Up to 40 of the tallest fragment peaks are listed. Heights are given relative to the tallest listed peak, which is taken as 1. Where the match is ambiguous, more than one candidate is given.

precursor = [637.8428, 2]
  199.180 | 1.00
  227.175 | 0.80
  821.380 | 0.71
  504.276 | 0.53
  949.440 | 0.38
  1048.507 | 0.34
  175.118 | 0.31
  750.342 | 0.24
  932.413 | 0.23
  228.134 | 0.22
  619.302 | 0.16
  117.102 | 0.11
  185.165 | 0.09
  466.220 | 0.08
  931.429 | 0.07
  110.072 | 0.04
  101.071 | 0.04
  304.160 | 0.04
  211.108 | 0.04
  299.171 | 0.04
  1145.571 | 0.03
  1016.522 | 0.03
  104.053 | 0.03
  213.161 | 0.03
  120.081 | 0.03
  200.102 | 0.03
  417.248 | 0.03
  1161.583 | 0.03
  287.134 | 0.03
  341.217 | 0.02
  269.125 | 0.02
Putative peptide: LLVQAM(ox)DALER
Reliability: 0.99
Modifications: oxidation on M6; Elemental formula: C54H95N15O18S; Calculated mass: 1273.6700 Da; Explained intensity: 83%; Observed mass: 1273.671 Da
Annotated peaks:
  199.180 | 1.00 = a2
  227.175 | 0.80 = b2
  821.380 | 0.71 = y7
  504.276 | 0.53 = none
  949.440 | 0.38 = y8
  1048.507 | 0.34 = y9
  175.118 | 0.31 = y1
  750.342 | 0.24 = y6
  932.413 | 0.23 = y8-NH3
  228.134 | 0.22 = internal VQ
  619.302 | 0.16 = none
  117.102 | 0.11 = none
  185.165 | 0.09 = internal LV-CO
  466.220 | 0.08 = y8-H2O^2
  931.429 | 0.07 = y8-H2O
  110.072 | 0.04 = none
  101.071 | 0.04 = immonium Q
  304.160 | 0.04 = y2
  211.108 | 0.04 = none
  299.171 | 0.04 = internal VQA
  1145.571 | 0.03 = none
  1016.522 | 0.03 = none
  104.053 | 0.03 = immonium M
  213.161 | 0.03 = internal LV
  120.081 | 0.03 = none
  200.102 | 0.03 = internal QA
  417.248 | 0.03 = y3
  1161.583 | 0.03 = y10
  287.134 | 0.03 = y2-NH3
  341.217 | 0.02 = internal LVQ
  269.125 | 0.02 = none

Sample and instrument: The biological material was derived from Hyphomicrobium sp. MC8b. Conditions of this sample: strain: MC8b; material: cells; medium: mineral minimal medium; time: exponential phase; genome: PRJEB40967. Cleaved with trypsin. MS used: Q Exactive HF.